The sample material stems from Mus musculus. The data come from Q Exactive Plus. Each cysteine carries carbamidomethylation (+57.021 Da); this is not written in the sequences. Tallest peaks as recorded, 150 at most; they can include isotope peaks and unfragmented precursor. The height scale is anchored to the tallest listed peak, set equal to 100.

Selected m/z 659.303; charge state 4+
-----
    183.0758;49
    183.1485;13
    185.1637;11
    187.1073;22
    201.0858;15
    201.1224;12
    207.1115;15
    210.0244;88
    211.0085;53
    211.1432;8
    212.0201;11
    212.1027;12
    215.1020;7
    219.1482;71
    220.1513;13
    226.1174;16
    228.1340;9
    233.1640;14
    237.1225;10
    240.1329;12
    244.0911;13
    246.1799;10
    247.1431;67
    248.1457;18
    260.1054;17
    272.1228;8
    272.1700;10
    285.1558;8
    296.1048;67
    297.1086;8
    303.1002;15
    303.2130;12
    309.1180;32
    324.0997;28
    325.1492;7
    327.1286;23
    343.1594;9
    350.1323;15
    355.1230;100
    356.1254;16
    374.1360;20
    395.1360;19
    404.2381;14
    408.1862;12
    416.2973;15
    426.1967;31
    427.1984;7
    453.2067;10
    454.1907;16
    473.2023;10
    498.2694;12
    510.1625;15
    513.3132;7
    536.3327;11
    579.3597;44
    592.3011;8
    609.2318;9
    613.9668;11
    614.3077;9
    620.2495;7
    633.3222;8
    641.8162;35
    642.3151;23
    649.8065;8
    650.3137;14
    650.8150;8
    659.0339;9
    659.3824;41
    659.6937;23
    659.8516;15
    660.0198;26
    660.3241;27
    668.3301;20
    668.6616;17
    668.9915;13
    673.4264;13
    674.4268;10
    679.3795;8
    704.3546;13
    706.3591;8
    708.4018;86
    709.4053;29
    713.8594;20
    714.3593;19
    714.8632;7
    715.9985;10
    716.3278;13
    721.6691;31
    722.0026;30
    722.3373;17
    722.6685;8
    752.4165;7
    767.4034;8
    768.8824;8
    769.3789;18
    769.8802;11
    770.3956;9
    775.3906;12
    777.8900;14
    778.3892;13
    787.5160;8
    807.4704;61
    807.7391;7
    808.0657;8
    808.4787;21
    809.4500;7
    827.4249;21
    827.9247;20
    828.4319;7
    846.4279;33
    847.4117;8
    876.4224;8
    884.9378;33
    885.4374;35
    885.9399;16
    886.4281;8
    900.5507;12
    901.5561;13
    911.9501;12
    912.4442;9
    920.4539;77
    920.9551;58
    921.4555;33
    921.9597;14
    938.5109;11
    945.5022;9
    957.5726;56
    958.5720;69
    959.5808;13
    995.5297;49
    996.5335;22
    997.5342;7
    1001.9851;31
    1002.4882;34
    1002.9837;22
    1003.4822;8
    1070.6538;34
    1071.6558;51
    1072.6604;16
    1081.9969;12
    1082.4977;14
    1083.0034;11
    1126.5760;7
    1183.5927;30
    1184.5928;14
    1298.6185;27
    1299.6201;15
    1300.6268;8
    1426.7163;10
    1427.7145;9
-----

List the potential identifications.
1) EAGDVCYADVQKDGMGMVEYLRK (99%)

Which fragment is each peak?
355.12 is b4-H2O | 708.40 is y5 | 920.45 is y16++ | 296.10 is internal-CY-CO | 807.47 is y6 | 920.96 is y16++ iso1 | 183.08 is b2-H2O | 995.53 is y8 | 579.36 is y4 | 885.44 is y15++ iso1 | 1002.49 is y17++ iso1 | 921.46 is y16++ iso2 | 884.94 is y15++ | 721.67 is y18+++ | 1001.99 is y17++ | 1183.59 is y10 | 722.00 is y18+++ iso1 | 709.41 is y5 iso1 | 324.10 is internal-CY | 1298.62 is y11 | 996.53 is y8 iso1 | 187.11 is internal-DV-CO | 1002.98 is y17++ iso2 | 808.48 is y6 iso1 | 827.42 is y14++ | 827.92 is y14++ iso1 | 713.86 is y12++ | 668.33 is y17+++ | 714.36 is y12++ iso1 | 395.14 is internal-CYA | 769.38 is y13-NH3++ | 722.34 is y18+++ iso2 | 260.11 is internal-VC | 668.66 is y17+++ iso1 | 885.94 is y15++ iso2 | 454.19 is b5-H2O | 356.13 is b4-H2O iso1 | 350.13 is internal-YAD | 1299.62 is y11 iso1 | 201.09 is b2 | 510.16 is internal-CYAD | 416.30 is y3 | 404.24 is y6++ | 1184.59 is y10 iso1 | 921.96 is y16++ iso3 | 1082.50 is y18++ iso1 | 777.89 is y13++ | 244.09 is internal-AGD | 778.39 is y13++ iso1 | 668.99 is y17+++ iso2 | 1082.00 is y18++ | 911.95 is y16-NH3++ | 498.27 is y8++ | 303.21 is y2 | 613.97 is y16+++ | 769.88 is y13-NH3++ iso1 | 938.51 is y7 | 1083.00 is y18++ iso2 | 1426.72 is y12 | 228.13 is internal-VQ | 1427.71 is y12 iso1 | 343.16 is internal-DVQ | 912.44 is y16-NH3++ iso1 | 614.31 is y16+++ iso1 | 272.12 is internal-GDV | 886.43 is y15++ iso3 | 1300.63 is y11 iso2 | 649.81 is y11++ | 768.88 is y13-H2O++ | 1003.48 is y17++ iso3 | 722.67 is y18+++ iso3 | 592.30 is y10++ | 876.42 is y15-NH3++ | 297.11 is internal-CY-CO iso1 | 1126.58 is y9 | 828.43 is y14++ iso2 | 714.86 is y12++ iso2 | 997.53 is y8 iso2 | 215.10 is internal-DV

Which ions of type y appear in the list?
y2, y3, y4, y5, y6, y7, y8, y9, y10, y11, y12, y13, y14, y15, y16, y17 and y18.